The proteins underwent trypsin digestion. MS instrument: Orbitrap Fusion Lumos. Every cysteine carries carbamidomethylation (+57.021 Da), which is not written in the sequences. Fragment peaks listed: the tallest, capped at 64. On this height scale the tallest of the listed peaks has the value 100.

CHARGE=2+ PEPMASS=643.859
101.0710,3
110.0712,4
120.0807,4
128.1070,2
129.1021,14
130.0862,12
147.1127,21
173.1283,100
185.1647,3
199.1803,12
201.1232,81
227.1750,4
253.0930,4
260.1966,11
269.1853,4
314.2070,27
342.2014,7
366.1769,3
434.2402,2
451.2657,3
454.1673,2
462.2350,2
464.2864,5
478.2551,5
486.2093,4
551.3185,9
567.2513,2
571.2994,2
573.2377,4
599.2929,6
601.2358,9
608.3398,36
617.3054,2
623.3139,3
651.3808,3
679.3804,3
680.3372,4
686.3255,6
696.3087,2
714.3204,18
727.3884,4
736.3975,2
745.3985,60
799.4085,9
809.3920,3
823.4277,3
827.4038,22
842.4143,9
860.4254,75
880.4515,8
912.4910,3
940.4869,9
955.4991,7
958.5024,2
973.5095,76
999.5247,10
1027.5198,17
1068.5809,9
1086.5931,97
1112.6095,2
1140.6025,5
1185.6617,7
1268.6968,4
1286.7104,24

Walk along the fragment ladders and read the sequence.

The precursor's neutral mass is 1285.703 Da, given m/z 643.859 and charge 2+.

y series, reading in from the C-terminus, initial value water plus a proton (19.018):
y1 147.1127: +128.0949 = K
y2 260.1966: +113.0839 = L/I
y4 464.2864: +204.0898 = a mass that would fit F + G
y5 551.3185: +87.0321 = S
y6 608.3398: +57.0213 = G
y7 745.3985: +137.0587 = H
y8 860.4254: +115.0269 = D
y9 973.5095: +113.0841 = L/I
y10 1086.5931: +113.0836 = L/I
y11 1185.6617: +99.0686 = V
MH+ - last y ion: 101.05 = T

The b ions, taken from the N-terminus, build up from a proton (1.007):
b2 201.1232: +200.1159 = a mass that would fit L/I + S, or T + V
b3 314.2070: +113.0838 = L/I
b? 679.3804: +365.1734 = a gap of unknown composition
b? 736.3975: +57.0171 = G
b? 823.4277: +87.0302 = S
b? 880.4515: +57.0238 = G
b? 1027.5198: +147.0683 = F
b? 1140.6025: +113.0827 = L/I
Step from the last b ion to MH+ less water: 128.10 = K

Match: TVIIDHGSGFLK, calculated mass 1285.703 Da. These steps cannot tell L from I.

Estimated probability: 0.99
Peak assignments: 173.13 -> a(2) | 1086.59 -> y(10) | 201.12 -> b(2) | 973.51 -> y(9) | 860.43 -> y(8) | 745.40 -> y(7) | 608.34 -> y(6) | 314.21 -> b(3) | 1286.71 -> precursor | 147.11 -> y(1) | 1027.52 -> b(10) | 129.10 -> y(1)-H2O | 130.09 -> y(1)-NH3 | 199.18 -> int II-CO | 260.20 -> y(2) | 999.52 -> a(10) | 842.41 -> y(8)-H2O | 1068.58 -> y(10)-H2O | 551.32 -> y(5) | 880.45 -> b(9) | 955.50 -> y(9)-H2O | 1185.66 -> y(11) | 342.20 -> int IID | 478.26 -> y(9)-H2O^2+ | 464.29 -> y(4) | 1140.60 -> b(11) | 120.08 -> Imm-F | 110.07 -> Imm-H | 253.09 -> int DH | 727.39 -> y(7)-H2O | 227.18 -> int II | 679.38 -> b(6) | 823.43 -> b(8) | 366.18 -> int IDH | 651.38 -> a(6) | 736.40 -> b(7) | 1112.61 -> a(11)